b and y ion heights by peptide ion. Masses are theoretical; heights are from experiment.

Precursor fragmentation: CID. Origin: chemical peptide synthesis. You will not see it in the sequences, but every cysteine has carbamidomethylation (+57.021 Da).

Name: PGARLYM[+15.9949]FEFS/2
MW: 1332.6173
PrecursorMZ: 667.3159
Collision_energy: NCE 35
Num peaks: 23
226.119 1 b3+
253.118 7 y2+
329.687 1 b6++
382.161 3 y3+
382.220 3 b4+
403.205 6 b7++
476.739 9 b8++
495.304 4 b5+
529.229 3 y4+
541.260 82 b9++
590.279 1 y9++
614.795 100 b10++
658.367 10 b6+
676.265 1 y5+
805.403 16 b7+
839.328 1 y6+
952.412 10 y7+
952.471 10 b8+
1081.514 32 b9+
1108.513 1 y8+
1179.550 1 y9+
1228.582 1 b10+
1236.572 1 y10+

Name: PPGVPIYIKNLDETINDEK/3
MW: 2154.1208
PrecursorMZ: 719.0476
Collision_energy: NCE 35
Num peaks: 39
252.134 4 b3+
253.116 1 y4++
276.155 30 y2+
351.203 43 b4+
360.182 1 y6++
391.182 7 y3+
424.703 1 y7++
448.255 2 b5+
482.217 1 y8++
483.295 6 b9++
505.225 17 y4+
538.759 2 y9++
540.316 8 b10++
561.340 24 b6+
596.858 15 b11++
618.309 20 y5+
654.372 100 b12++
659.828 23 y11++
724.403 24 b7+
769.417 5 b14++
797.902 7 y13++
825.959 8 b15++
837.487 79 b8+
848.400 64 y7+
854.444 14 y14++
882.980 10 b16++
952.504 6 y16++
963.427 67 y8+
965.582 48 b9+
981.015 27 y17++
1076.511 22 y9+
1079.625 2 b10+
1190.554 50 y10+
1192.709 16 b11+
1307.736 2 b12+
1318.649 6 y11+
1431.733 2 y12+
1436.778 1 b13+
1594.796 1 y13+

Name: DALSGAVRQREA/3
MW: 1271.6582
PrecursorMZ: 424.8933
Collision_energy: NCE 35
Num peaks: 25
187.071 16 b2+
188.103 1 y3++
219.098 1 y2+
252.132 1 y4++
300.155 9 b3+
330.183 1 y5++
375.199 1 y3+
379.717 3 y6++
385.711 4 b8++
387.187 4 b4+
415.236 6 y7++
443.746 14 y8++
444.209 6 b5+
449.741 1 b9++
487.262 100 y9++
503.257 1 y4+
515.246 1 b6+
527.791 1 b10++
543.804 88 y10++
579.323 1 y11++
614.314 1 b7+
659.358 1 y5+
758.427 1 y6+
770.416 1 b8+
886.485 1 y8+

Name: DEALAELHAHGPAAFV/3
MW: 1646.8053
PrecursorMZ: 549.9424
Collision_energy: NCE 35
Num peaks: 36
245.077 7 b2+
265.155 3 y2+
316.114 4 b3+
336.192 1 y3+
385.203 1 y8++
407.229 1 y4+
429.198 2 b4+
440.214 1 b8++
453.733 1 y9++
475.733 1 b9++
500.235 3 b5+
504.282 1 y5+
544.262 1 b10++
561.303 1 y6+
572.773 1 b11++
574.796 2 y11++
610.315 8 y12++
621.299 1 b12++
629.278 1 b6+
656.818 2 b13++
666.857 9 y13++
692.336 35 b14++
698.362 1 y7+
702.375 29 y14++
742.362 1 b7+
765.870 100 b15++
766.896 19 y15++
769.399 1 y8+
879.421 1 b8+
906.458 1 y9+
950.458 1 b9+
1019.542 1 y10+
1087.517 1 b10+
1144.538 1 b11+
1148.585 1 y11+
1383.665 1 b14+

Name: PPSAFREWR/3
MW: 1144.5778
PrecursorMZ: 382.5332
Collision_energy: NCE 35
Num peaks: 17
175.119 1 y1+
181.103 1 y2++
195.113 1 b2+
282.145 1 b3+
323.675 1 y4++
328.679 1 b6++
353.182 1 b4+
361.198 16 y2+
393.201 6 b7++
397.209 1 y5++
432.727 1 y6++
476.243 17 y7++
486.240 1 b8++
490.241 1 y3+
500.250 1 b5+
524.770 100 y8++
646.342 1 y4+